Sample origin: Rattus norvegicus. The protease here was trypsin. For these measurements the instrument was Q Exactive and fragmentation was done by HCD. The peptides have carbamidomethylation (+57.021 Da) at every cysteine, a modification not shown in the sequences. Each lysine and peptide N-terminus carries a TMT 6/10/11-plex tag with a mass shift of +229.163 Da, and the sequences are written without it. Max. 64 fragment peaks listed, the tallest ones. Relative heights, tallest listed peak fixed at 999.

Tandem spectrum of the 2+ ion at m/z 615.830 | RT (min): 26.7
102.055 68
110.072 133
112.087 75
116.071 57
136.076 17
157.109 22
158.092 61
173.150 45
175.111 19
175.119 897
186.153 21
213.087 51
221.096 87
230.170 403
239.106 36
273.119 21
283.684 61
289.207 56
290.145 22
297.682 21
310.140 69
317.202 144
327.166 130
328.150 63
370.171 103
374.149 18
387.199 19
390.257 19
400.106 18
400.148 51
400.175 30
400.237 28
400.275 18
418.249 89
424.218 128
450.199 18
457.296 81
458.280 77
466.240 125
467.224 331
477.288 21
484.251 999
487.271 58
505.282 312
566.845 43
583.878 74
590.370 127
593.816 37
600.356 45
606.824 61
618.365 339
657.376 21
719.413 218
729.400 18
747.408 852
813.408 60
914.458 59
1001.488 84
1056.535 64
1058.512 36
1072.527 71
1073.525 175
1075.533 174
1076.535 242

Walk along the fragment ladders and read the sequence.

Precursor m/z = 615.830, charge = 2+, neutral mass = 1229.645 Da.

The y series is read from the C-terminus and starts from water plus a proton (19.018):
y1 175.119: +156.101 = R
y2 290.145: +115.026 = D
y3 387.199: +97.054 = P
y4 484.251: +97.052 = P
y 813.408: +329.157 = unidentified residues
y 914.458: +101.050 = T
The last y ion falls 316.19 short of MH+, which corresponds to S with the terminal +229.16

With a proton (1.007) as the starting point, the b ladder from the N-terminus reads:
b1 317.202: +316.195 = S with the terminal +229.16
b2 418.249: +101.047 = T
b3 505.282: +87.033 = S
b4 618.365: +113.083 = L/I
b5 747.408: +129.043 = E
b 1056.535: +309.127 = unidentified residues
Mass difference, last b ion to MH+ minus H2O: 156.11 = R

This spectrum was matched to STSLEPPDR, which has a computed mass of 1229.645 Da. Note that the steps do not separate L from I.

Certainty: 0.99
Assigned peaks:
ion	m/z
immonium E	102.055
immonium R-NH3	112.087
y1-H2O	157.109
y1-NH3	158.092
y1	175.119
internal PD	213.087
intact tag	230.170
y2-NH3	273.119
a1	289.207
y2	290.145
internal PPD	310.140
b1	317.202
y3-NH3	370.171
y3	387.199
a2	390.257
b2-H2O	400.237
b2	418.249
y4-H2O	466.240
y4-NH3	467.224
a3	477.288
y4	484.251
b3-H2O	487.271
b3	505.282
a4	590.370
b4-H2O	600.356
p-H2O++	606.824
b4	618.365
a5	719.413
b5-H2O	729.400
b5	747.408
y7	813.408
y8	914.458
b8	1056.535